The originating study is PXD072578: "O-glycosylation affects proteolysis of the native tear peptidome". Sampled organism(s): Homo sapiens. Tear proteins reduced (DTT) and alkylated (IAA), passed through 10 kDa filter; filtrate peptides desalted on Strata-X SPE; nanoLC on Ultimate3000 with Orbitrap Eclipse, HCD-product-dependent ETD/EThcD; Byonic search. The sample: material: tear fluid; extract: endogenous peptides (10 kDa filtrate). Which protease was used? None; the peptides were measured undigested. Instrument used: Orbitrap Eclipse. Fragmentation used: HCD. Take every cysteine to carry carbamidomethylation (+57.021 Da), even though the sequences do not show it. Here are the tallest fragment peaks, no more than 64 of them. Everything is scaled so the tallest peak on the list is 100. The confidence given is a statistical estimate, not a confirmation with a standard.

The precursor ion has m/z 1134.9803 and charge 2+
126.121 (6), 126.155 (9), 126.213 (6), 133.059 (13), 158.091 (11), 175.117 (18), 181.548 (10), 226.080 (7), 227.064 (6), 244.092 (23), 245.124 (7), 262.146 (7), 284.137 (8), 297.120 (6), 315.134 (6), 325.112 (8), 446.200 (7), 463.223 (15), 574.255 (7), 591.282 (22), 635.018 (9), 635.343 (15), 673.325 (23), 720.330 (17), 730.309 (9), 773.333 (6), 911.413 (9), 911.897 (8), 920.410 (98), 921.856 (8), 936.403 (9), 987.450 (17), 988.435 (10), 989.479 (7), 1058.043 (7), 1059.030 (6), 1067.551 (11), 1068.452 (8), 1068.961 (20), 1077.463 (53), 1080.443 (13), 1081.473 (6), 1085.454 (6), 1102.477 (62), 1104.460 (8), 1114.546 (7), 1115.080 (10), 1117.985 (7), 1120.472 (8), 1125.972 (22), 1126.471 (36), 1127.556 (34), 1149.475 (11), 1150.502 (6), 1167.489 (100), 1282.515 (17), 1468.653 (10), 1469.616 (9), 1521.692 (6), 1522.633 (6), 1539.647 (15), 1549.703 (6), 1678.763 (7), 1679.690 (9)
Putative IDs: {"DQADGSRASVDSGSSEEQGGSSR": "99%"}
Mods: none | Share of listed intensity explained: 70% | Backbone bonds with an ion: 14 of 22 | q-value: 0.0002 | Protein: Polymeric immunoglobulin receptor (PIGR, P01833) | Protein's organism: Homo sapiens | Neutral mass: 2267.946 Da | Stretches of unproven order: G5-R7, A8-V10, G13-S14, S15-E16, G19-S21
Peak identities:
- 1167.489: y12
- 920.410: y19 2+
- 1102.477: b11
- 1077.463: y22 2+
- 1126.471: prec-NH3 2+
- 244.092: b2
- 591.282: y6
- 1125.972: prec-H2O 2+
- 1068.961: y22-NH3 2+
- 175.117: y1
- 720.330: y7
- 987.450: b10
- 1282.515: y13
- 1539.647: y16
- 463.223: y5
- 1080.443: y11
- 158.091: y1-NH3
- 1149.475: y12-H2O
- 730.309: b7
- 911.413: y19-H2O 2+
- 936.403: y9
- 1068.452: y22-H2O 2+
- 911.897: y19-NH3 2+
- 226.080: b2-H2O
- 574.255: y6-NH3
- 245.124: y2-NH3
- 446.200: y5-NH3
- 262.146: y2
- 1522.633: y16-NH3
- 315.134: b3
- 1085.454: b11-NH3
- 227.064: b2-NH3
- 297.120: b3-H2O